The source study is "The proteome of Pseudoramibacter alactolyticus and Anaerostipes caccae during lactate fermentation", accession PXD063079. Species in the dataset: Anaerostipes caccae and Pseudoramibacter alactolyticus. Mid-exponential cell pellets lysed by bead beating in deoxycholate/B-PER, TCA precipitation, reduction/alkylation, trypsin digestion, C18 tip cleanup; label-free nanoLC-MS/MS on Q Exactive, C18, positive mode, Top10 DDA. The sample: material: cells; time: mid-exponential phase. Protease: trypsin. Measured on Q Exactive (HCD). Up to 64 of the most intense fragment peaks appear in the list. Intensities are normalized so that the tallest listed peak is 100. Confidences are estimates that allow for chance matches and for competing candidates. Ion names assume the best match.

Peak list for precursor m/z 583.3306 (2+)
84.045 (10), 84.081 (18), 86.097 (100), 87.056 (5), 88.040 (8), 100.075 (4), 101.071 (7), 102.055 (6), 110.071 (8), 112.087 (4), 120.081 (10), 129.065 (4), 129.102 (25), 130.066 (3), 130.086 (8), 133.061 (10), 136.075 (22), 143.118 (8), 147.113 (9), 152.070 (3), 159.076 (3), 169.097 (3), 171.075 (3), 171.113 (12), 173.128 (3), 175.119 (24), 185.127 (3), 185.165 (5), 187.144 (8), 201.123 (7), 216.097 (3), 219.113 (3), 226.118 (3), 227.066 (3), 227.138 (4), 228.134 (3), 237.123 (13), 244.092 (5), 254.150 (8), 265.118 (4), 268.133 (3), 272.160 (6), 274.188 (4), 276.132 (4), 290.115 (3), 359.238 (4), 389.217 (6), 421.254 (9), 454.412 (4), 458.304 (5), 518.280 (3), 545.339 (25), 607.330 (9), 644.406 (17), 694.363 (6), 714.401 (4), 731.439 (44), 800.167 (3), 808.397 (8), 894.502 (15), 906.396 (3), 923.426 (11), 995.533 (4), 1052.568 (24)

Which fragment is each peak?
86.097 -> immonium L/I, 112.087 -> immonium R-NH3, 136.075 -> immonium Y, 143.118 -> a2, 159.076 -> GT internal, 171.113 -> b2, 175.119 -> y1, 185.127 -> LA internal, 237.123 -> TY-CO internal, 254.150 -> b3-H2O, 265.118 -> TY internal, 272.160 -> b3, 359.238 -> y3, 458.304 -> y4, 518.280 -> y10-NH3 2+, 545.339 -> y5, 644.406 -> y6, 731.439 -> y7, 894.502 -> y8, 1052.568 -> y10

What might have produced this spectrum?
IGTYSVSVLAR
ID confidence: confident, 99%